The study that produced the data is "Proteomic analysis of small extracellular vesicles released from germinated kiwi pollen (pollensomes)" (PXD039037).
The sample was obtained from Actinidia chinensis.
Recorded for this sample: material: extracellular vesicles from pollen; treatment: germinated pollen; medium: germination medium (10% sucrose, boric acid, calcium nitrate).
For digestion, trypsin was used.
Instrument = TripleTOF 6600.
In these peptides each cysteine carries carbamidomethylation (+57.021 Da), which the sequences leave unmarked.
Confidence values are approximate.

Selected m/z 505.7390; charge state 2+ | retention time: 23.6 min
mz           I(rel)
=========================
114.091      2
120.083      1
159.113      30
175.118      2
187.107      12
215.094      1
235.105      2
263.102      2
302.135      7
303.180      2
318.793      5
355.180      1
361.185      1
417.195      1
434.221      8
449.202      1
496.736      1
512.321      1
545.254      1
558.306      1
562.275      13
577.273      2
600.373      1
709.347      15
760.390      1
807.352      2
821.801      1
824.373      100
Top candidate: SVDFQMQR - 99%
Modified residues: none | Theoretical neutral mass: 1009.4651 Da | Matched intensity: 93% | Backbone bonds with an ion: 6 of 7 | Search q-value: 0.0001
Peak identities: {"imm F": 120.08, "a2": 159.11, "y1": 175.12, "b2": 187.11, "int DF": 263.10, "b3": 302.14, "y2": 303.18, "y5 2+": 355.18, "y3-NH3": 417.20, "y3": 434.22, "b4": 449.20, "parent-H2O 2+": 496.74, "y4-NH3": 545.25, "y4": 562.28, "b5": 577.27, "y5": 709.35, "y6-NH3": 807.35, "y6": 824.37}